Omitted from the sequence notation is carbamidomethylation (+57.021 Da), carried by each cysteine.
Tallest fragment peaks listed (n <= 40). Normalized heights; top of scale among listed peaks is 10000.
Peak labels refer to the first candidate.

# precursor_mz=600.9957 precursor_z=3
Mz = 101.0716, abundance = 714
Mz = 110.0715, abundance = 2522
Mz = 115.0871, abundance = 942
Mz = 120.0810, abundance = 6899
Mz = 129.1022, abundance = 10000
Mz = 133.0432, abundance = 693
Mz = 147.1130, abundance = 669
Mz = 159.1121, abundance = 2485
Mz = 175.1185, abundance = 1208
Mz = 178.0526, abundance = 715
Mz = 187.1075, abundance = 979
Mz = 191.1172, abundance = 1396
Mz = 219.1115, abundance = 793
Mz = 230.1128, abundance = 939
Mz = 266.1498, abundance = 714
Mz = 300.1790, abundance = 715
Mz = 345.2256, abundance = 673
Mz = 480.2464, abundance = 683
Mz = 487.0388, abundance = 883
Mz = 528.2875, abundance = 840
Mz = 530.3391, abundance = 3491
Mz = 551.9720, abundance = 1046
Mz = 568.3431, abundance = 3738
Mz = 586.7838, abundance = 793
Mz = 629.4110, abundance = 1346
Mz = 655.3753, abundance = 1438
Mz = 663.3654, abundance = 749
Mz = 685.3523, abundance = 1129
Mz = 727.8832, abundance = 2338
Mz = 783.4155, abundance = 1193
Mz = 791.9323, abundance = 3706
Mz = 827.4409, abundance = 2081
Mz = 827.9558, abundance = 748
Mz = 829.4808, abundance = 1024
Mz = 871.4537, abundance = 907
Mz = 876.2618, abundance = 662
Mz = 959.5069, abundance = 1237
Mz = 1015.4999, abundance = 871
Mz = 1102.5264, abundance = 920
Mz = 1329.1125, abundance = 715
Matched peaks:
101.0716  imm. Q
120.0810  imm. F
175.1185  y1
191.1172  a2
219.1115  b2
230.1128  b4-NH3++
345.2256  y3
528.2875  y14+++
530.3391  y5
551.9720  y15+++
586.7838  b10++
629.4110  y6
663.3654  y12++
727.8832  y13++
783.4155  y14-NH3++
791.9323  y14++
827.4409  y15++
829.4808  y8
Best hit: FAKERQPDEAVGKVAR
P(correct): 0.99
Chemical formula: C78H129N25O24 | From protein: A-kinase anchor protein 4 (AKAP4, Q5JQC9) | Residues: 828-843 | Protein's organism: Homo sapiens

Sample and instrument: Source organism: Homo sapiens. The digesting enzyme was trypsin. How were the ions fragmented? By HCD.